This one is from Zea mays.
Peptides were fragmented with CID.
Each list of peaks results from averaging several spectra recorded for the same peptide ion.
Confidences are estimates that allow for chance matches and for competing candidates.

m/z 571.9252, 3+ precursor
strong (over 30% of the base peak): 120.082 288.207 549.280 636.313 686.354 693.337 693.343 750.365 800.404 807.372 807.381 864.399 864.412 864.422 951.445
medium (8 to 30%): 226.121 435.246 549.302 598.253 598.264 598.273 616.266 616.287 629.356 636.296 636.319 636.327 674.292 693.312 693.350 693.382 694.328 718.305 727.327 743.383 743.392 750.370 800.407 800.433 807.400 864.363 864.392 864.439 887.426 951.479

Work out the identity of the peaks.
- 288.207: y2 +LR
- 435.246: y3 +M[+15.9949]
- 549.280: y4 +N
- 636.313: y5 +S
- 693.337: y6 +G
- 750.365: y7 +G
- 807.381: y8 +G
- 864.399: y9 +G
- 951.445: y10 +S
- 616.266: b9
- 686.354: y7-64
- 743.383: y8-64
- 800.404: y9-64
- 887.426: y10-64
- 598.264: y13-17^2
- 727.327: y17-17^2
- 226.121: b3-18
- 598.253: b9-18
- 120.082: immonium F

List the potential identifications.
ATASGGGGGFSGGGGSNM[+15.9949]LR
ID confidence: 0.99
Lower-ranked matches: none

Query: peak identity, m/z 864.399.
m/z 864.399 is labelled y9, which refers to the last 9 residues (GGGGSNMLR), charge 1+.